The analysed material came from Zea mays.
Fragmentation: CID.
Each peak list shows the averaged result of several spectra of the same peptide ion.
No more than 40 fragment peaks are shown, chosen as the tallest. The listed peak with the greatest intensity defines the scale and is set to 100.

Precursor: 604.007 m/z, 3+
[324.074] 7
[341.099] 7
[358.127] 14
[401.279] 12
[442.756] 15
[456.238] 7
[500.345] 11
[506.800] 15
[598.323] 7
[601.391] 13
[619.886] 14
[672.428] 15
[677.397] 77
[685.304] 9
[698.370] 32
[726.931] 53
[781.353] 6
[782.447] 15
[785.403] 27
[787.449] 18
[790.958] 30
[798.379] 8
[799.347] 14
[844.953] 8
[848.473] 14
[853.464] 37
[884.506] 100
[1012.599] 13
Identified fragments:
401.279  y3 +ILR
500.345  y4 +V
601.391  y5 +T
672.428  y6 +A
787.449  y7 +N[Deamidated]
884.506  y8 +P
442.756  y8 2+
1012.599  y9 +K
506.800  y9 2+
619.886  y11 2+ +LL
677.397  y12 2+ +D
726.931  y13 2+ +V
790.958  y14 2+ +Q
848.473  y15 2+ +D
358.127  b3 +NDQ
685.304  b6 +VDL
798.379  b7 +L
782.447  y14-NH3 2+
341.099  b3-NH3
781.353  b7-NH3
598.323  parent-NH3 3+
456.238  internal QVDL
First choice: NDQVDLLKPN[Deamidated]ATVILR
Certainty: 99%
Share of listed intensity explained: 79%; Residues the ladder does not order: I14-R16